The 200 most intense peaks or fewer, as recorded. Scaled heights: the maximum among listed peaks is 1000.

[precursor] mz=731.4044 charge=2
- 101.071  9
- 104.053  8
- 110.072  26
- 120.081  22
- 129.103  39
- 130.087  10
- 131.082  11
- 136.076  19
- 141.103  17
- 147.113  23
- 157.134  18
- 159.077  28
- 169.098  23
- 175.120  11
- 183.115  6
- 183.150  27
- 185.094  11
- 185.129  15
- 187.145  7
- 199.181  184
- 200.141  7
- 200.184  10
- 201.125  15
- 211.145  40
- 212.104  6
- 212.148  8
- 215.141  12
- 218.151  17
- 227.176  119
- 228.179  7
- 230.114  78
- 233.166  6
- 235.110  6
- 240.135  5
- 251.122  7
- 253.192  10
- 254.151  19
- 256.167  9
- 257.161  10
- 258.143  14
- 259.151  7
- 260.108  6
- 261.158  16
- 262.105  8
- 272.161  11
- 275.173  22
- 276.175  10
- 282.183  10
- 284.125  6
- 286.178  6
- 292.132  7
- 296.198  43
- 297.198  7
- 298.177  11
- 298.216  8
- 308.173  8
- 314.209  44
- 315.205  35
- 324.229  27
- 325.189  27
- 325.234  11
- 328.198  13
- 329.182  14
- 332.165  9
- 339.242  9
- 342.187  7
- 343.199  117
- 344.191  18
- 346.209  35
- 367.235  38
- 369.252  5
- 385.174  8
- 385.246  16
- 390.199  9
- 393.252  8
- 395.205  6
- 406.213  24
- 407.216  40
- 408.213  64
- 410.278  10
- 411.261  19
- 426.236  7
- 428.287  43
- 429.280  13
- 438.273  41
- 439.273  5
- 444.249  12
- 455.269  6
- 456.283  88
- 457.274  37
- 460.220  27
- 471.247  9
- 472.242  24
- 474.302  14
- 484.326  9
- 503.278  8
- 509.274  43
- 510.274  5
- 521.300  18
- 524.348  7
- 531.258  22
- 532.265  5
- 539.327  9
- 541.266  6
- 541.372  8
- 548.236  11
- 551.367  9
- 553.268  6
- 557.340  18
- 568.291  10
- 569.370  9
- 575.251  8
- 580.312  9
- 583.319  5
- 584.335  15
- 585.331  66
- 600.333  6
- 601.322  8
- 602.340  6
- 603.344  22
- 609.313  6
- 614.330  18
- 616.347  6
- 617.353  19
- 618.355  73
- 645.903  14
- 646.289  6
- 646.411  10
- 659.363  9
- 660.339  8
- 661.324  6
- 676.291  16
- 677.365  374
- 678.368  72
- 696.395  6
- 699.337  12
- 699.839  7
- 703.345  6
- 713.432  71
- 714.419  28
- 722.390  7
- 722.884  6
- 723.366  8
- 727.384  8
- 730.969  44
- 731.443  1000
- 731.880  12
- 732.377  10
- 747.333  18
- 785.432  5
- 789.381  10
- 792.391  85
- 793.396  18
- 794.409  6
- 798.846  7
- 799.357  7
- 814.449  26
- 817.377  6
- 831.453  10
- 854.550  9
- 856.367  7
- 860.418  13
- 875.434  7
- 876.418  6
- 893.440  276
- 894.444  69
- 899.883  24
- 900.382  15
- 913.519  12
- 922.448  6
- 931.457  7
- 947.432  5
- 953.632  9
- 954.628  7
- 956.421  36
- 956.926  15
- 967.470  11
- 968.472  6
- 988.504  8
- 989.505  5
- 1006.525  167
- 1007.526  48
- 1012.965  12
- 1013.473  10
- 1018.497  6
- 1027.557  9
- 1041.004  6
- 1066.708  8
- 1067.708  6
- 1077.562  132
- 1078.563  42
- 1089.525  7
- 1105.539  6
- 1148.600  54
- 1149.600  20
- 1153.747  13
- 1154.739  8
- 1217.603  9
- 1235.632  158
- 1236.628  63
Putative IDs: {"LLSAAITDPAYQAK": "99%"}
PTMs: none | Formula: C66H108N16O21 | Calculated mass: 1460.7875 Da | Cleavages seen: 12 of 13 | Protein match: HMGL-like domain protein (DVU_0398, Q72F17) | Position in protein: 511-524 | Species: Nitratidesulfovibrio vulgaris | Neutral mass: 1460.794 Da | Stretches of unproven order: none
Assignments: 677.365 = y6 | 893.440 = y8 | 199.181 = a2 | 1006.525 = y9 | 1235.632 = y12 | 1077.562 = y10 | 227.176 = b2 | 343.199 = internal LSAA | 456.283 = b5 | 792.391 = y7 | 230.114 = internal SAA | 678.368 = y6 13C | 894.444 = y8 13C | 1236.628 = y12 13C | 1148.600 = y11 | 1007.526 = y9 13C | 314.209 = b3 | 428.287 = a5 | 509.274 = y4 | 296.198 = b3-H2O | 1078.563 = y10 13C | 438.273 = b5-H2O | 129.103 = y1-H2O | 367.235 = b4-H2O | 346.209 = y3 | 159.077 = internal SA | 460.220 = internal PAYQ | 147.113 = y1 | 169.098 = internal PA | 531.258 = internal PAYQA | 1149.600 = y11 13C | 136.076 = imm(Y) | 254.151 = internal LSA-H2O | 793.396 = y7 13C | 157.134 = internal AI-CO | 141.103 = internal PA-CO | 218.151 = y2 | 385.246 = b4 | 185.129 = internal AI | 201.125 = y2-NH3 | 329.182 = y3-NH3 | 328.198 = y3-H2O | 215.141 = internal IT | 272.161 = internal LSA | 131.082 = internal SA-CO | 200.184 = a2 13C | 130.087 = y1-NH3 | 580.312 = y5 | 256.167 = internal AAI | 101.071 = imm(Q) | 569.370 = b6 | 541.372 = a6 | 385.174 = internal TDPA | 660.339 = y6-NH3 | 292.132 = internal YQ | 200.141 = y2-H2O | 875.434 = y8-H2O | 187.145 = internal IT-CO | 228.179 = b2 13C | 609.313 = y12-H2O²⁺ | 212.104 = internal SAA-H2O | 284.125 = internal DPA | 286.178 = internal AIT | 876.418 = y8-NH3 | 439.273 = b5-H2O 13C | 510.274 = y4 13C | 532.265 = internal PAYQA 13C
Looks chimeric with: YATTNVSLPDVAGR [z=2] - 175.120 = y1 | 235.110 = b2 | 614.330 = y6 | 814.449 = y8 | 913.519 = y9 | 1027.557 = y10

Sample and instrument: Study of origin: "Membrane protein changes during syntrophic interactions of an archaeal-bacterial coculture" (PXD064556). Organisms in this study: Nitratidesulfovibrio vulgaris str. Hildenborough and Methanococcus maripaludis S2. Digestion: trypsin. These are HCD spectra acquired on Orbitrap Exploris 480.